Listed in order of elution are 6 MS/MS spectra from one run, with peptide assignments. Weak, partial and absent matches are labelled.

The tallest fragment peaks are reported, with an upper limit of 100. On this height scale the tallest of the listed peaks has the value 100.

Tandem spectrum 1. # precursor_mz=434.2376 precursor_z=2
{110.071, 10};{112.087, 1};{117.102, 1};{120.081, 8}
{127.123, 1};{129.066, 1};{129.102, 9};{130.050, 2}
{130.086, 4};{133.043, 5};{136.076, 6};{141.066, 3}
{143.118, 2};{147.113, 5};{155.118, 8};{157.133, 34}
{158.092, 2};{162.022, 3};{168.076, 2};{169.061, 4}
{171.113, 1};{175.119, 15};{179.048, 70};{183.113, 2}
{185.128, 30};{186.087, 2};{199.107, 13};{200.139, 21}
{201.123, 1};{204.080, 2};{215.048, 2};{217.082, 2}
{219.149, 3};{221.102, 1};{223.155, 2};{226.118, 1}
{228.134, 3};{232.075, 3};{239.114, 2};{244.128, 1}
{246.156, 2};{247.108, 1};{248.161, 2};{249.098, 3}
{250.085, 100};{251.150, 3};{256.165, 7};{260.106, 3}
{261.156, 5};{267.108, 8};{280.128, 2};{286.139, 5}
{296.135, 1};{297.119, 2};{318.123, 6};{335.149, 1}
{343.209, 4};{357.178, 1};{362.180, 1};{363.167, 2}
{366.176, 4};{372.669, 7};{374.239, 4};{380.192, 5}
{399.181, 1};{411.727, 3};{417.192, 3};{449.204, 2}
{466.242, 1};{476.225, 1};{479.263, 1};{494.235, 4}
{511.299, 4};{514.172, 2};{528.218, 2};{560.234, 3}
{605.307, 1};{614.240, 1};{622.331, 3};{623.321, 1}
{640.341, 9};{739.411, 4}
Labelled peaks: 110.071 imm. H, 129.066 b1, 129.102 y1-H2O, 130.086 y1-NH3, 147.113 y1, 200.139 a2, 228.134 b2, 244.128 y2-NH3, 261.156 y2, 357.178 b3, 374.239 y3, 466.242 a4, 476.225 b4-H2O, 494.235 b4, 511.299 y4, 622.331 y5-H2O, 640.341 y5, 739.411 y6
Best hit: (+57.02)-AVEHINK
Probability correct: 70%

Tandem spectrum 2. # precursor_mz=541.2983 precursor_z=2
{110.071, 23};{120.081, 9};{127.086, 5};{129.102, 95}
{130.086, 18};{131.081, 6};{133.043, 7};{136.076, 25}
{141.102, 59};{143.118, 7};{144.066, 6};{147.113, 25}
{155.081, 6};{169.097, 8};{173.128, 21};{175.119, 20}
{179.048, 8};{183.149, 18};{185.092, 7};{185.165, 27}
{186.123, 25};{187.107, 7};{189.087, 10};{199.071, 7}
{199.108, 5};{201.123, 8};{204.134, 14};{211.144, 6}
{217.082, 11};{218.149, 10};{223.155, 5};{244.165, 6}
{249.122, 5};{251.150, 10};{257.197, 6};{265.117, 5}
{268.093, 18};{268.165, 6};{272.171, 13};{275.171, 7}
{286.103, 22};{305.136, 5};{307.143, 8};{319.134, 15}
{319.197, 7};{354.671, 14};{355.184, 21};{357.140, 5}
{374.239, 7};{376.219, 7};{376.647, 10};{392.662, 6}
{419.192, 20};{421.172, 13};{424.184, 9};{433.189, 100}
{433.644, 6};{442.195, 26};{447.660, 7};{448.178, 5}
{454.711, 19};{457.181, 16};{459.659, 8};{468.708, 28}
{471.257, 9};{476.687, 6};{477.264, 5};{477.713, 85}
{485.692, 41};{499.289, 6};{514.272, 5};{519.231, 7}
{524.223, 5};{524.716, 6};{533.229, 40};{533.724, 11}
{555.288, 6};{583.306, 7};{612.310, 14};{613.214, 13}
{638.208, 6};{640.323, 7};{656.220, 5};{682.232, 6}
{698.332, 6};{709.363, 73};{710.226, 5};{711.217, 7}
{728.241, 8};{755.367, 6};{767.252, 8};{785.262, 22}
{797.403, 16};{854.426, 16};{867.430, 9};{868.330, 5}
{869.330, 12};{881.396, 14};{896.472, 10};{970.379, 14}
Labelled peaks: none made
Best hit: not identified

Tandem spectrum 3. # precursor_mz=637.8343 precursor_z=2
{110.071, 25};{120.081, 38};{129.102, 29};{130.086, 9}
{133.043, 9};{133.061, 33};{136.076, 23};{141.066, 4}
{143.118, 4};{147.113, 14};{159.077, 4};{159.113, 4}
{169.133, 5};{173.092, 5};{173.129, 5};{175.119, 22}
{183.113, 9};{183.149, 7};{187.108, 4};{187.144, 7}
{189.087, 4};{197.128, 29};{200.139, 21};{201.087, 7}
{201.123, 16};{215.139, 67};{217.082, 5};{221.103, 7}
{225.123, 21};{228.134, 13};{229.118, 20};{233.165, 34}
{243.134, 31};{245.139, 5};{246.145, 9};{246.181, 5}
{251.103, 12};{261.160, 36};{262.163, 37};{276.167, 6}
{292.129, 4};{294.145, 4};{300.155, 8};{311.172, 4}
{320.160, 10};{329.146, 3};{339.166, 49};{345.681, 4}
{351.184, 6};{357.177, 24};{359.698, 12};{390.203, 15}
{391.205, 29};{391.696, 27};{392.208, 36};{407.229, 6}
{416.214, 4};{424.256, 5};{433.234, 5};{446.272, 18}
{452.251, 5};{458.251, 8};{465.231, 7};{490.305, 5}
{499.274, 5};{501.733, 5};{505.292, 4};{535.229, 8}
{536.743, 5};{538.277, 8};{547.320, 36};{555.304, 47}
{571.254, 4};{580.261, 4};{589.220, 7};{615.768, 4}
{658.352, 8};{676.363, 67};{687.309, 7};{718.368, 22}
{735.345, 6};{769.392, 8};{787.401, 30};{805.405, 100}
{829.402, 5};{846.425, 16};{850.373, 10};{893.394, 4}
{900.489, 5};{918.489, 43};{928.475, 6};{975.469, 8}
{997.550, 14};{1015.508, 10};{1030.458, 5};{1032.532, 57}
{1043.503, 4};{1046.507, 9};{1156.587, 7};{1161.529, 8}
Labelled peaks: 175.119 y1, 215.139 a2, 225.123 b2-H2O, 243.134 b2, 276.167 y2, 339.166 b3-H2O, 357.177 b3, 446.272 y4, 452.251 b4-H2O, 547.320 y5, 658.352 y6-H2O, 676.363 y6, 787.401 y7-H2O, 805.405 y7, 918.489 y8, 1015.508 y9-NH3, 1032.532 y9
Best hit: ELNLEETGLTR
Probability correct: 99%
Modifications: none; Bonds covered: 8 of 10; Taxon: Bos taurus

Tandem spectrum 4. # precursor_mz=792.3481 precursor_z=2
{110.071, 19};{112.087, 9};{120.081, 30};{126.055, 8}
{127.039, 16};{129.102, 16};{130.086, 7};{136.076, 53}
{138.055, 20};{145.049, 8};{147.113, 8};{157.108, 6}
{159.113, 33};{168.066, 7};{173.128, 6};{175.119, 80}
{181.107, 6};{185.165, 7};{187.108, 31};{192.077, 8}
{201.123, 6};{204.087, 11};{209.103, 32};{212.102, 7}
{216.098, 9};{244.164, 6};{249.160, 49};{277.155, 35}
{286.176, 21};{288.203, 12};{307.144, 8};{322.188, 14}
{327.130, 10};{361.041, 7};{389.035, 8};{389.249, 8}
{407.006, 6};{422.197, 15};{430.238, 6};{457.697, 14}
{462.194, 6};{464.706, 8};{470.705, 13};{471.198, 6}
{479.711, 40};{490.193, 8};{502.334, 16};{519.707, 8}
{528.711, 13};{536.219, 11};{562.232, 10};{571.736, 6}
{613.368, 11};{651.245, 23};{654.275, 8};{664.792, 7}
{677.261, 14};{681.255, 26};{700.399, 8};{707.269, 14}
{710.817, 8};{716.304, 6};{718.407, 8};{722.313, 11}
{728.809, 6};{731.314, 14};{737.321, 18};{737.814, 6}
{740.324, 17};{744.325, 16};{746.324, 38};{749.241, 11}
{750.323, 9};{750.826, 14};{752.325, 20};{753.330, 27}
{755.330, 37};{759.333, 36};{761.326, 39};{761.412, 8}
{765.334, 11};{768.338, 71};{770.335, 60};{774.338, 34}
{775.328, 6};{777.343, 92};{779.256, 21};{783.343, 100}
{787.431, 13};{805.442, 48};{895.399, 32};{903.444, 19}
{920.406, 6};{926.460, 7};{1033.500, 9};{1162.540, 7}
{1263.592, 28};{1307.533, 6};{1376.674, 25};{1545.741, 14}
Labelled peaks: 112.087 imm. R-NH3, 120.081 imm. F, 136.076 imm. Y, 157.108 y1-H2O, 175.119 y1, 249.160 a2, 277.155 b2, 288.203 y2, 389.249 y3, 502.334 y4, 528.711 y9-NH3++, 571.736 y10-H2O++, 613.368 y5-H2O, 654.275 y11++, 700.399 y6-H2O, 710.817 y12++, 718.407 y6, 779.256 b6, 783.343 parent-H2O++, 787.431 y7-H2O, 805.442 y7, 903.444 y8-NH3, 1307.533 y11
Best hit: YLFSDDSSELTIR plus a calcium ion in place of two protons (+37.947 Da), site not determined
Probability correct: 90%
Taxon: Bos taurus

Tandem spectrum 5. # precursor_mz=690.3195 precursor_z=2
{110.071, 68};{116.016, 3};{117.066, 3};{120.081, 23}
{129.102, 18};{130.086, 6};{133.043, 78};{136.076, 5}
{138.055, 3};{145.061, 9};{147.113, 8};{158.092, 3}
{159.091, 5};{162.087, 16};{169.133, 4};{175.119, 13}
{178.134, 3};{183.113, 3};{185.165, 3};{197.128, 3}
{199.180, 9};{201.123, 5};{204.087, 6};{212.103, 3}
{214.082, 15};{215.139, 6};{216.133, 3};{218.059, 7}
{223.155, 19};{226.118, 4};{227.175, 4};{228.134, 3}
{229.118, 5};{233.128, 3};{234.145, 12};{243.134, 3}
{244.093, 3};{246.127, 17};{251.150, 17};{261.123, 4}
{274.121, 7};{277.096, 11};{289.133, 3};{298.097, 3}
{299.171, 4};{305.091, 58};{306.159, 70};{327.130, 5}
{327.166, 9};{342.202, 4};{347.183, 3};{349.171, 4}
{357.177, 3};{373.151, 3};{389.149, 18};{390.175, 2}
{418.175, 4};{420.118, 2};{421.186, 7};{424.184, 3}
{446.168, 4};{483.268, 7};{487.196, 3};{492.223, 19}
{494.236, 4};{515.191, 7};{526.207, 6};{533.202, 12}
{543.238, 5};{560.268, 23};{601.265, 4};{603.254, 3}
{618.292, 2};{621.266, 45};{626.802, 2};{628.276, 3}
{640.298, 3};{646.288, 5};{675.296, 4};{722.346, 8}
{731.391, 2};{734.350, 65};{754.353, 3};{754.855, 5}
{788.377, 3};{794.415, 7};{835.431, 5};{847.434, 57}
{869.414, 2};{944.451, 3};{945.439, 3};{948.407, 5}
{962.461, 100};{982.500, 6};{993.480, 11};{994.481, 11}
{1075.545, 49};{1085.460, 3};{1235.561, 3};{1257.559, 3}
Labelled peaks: 117.066 a2, 133.043 imm. C(cam), 145.061 b2, 158.092 y1-NH3, 175.119 y1, 199.180 internal LL-CO, 201.123 internal LD-CO, 215.139 internal LE-CO, 218.059 internal GC(+57.02), 227.175 internal LL, 229.118 internal LD, 243.134 internal LE, 246.127 internal C(+57.02)L-CO, 274.121 internal C(+57.02)L, 277.096 a3, 289.133 y2-NH3, 305.091 b3, 306.159 y2, 342.202 internal LDL, 389.149 internal C(+57.02)LD, 418.175 b4, 421.186 y3, 446.168 internal GC(+57.02)LD, 492.223 y4, 515.191 b5-H2O, 533.202 b5, 603.254 y5-H2O, 618.292 y10++, 621.266 y5, 628.276 b6-H2O, 646.288 b6, 734.350 y6, 847.434 y7, 944.451 y8-H2O, 945.439 y8-NH3, 962.461 y8, 1075.545 y9
Best hit: SGC(+57.02)LDLLEADMR
Probability correct: 99%
Modifications: carbamidomethylation on C3; Bonds covered: 10 of 11; Taxon: Bos taurus

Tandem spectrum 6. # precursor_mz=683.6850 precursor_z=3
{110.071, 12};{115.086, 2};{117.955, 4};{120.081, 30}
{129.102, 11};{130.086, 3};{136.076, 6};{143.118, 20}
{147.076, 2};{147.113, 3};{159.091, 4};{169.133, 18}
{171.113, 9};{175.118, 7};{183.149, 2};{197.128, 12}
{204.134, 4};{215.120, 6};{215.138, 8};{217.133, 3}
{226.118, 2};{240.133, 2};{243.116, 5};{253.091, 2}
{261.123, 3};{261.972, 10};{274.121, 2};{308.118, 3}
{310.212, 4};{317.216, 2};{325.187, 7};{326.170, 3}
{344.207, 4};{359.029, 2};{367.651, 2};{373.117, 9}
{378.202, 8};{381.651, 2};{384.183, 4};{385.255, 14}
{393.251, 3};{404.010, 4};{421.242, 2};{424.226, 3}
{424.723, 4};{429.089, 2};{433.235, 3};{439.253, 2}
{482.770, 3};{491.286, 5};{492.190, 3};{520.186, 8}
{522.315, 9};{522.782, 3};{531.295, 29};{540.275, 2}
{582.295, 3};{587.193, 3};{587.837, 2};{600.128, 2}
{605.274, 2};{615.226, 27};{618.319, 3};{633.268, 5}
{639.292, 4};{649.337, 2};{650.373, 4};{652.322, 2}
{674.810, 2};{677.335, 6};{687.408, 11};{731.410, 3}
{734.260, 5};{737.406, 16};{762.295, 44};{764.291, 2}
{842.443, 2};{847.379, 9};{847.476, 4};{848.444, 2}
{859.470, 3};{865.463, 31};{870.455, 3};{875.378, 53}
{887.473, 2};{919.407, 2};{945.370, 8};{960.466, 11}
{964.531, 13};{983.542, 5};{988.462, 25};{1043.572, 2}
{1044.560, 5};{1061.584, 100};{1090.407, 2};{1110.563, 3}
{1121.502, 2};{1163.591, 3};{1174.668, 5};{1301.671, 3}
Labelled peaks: 110.071 imm. H, 120.081 imm. F, 175.118 y1, 197.128 b2-CH4SO, 243.116 b2-H2O, 310.212 internal IPV, 325.187 internal PVQ, 385.255 y3, 424.226 y7-H2O++, 424.723 y7-NH3++, 433.235 y7++, 482.770 y8++, 522.315 y4, 522.782 y9-NH3++, 531.295 y9++, 540.275 internal PVQSQ, 587.837 y10++, 615.226 b5, 650.373 y5, 677.335 internal PVQSQH, 737.406 y6, 762.295 b6, 847.379 a7, 848.444 y7-NH3, 865.463 y7, 875.378 b7, 960.466 a8, 964.531 y8, 988.462 b8, 1043.572 y9-H2O, 1044.560 y9-NH3, 1061.584 y9, 1174.668 y10
Best hit: M(+15.99)IPC(+57.02)D(-18.01)FLIPVQSQHPIR
Probability correct: 85%
Modifications: oxidation on M1, carbamidomethylation on C4 and dehydration on D5; Bonds covered: 11 of 16; Taxon: Bos taurus

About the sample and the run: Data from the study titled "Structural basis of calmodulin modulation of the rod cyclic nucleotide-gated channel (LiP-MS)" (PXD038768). The specimen is from Bos taurus. Rod outer segments in LiP buffer, calmodulin titration, 5 min proteinase K or water, boiled, deoxycholate, TCEP/iodoacetamide, trypsin/Lys-C, C18 cleanup; Easy-nLC 1200 C18 120 min gradient, Orbitrap Exploris 480, 41-window DIA; pooled DDA for library. Protease for the digest: trypsin. Instrument: Orbitrap Exploris 480, HCD.